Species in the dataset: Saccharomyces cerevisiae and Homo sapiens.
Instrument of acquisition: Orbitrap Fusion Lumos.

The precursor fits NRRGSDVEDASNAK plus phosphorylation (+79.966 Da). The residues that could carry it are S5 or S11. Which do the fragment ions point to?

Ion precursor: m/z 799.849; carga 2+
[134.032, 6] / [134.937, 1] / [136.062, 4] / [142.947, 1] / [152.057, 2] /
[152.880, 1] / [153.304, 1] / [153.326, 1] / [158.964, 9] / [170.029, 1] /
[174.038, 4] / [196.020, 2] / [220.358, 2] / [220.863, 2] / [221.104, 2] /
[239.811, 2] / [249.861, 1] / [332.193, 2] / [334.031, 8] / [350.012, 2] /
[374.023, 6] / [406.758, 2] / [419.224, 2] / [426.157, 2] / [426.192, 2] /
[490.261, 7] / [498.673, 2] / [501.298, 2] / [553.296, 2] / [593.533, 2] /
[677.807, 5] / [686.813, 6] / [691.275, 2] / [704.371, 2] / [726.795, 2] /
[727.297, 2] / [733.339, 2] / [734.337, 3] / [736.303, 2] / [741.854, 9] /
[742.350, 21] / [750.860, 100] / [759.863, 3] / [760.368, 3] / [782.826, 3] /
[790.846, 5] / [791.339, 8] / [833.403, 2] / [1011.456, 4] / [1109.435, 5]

Fits S5, not S11: y5 at 490.261, y8 at 833.403 and b9 at 1109.435. S5 carries the modification: NRRGS(+79.97)DVEDASNAK.

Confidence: near certain
Ion assignments: {"y3": 332.19, "y4": 419.22, "y5": 490.26, "b5-H3PO4": 553.30, "b13-H3PO4++": 677.81, "b12++": 691.28, "b13++": 726.80, "b13++ isotope": 727.30, "y7": 734.34, "precursor-H3PO4++": 750.86, "precursor-H2O++": 790.85, "precursor-NH3++": 791.34, "y8": 833.40, "b9-H3PO4": 1011.46, "b9": 1109.44}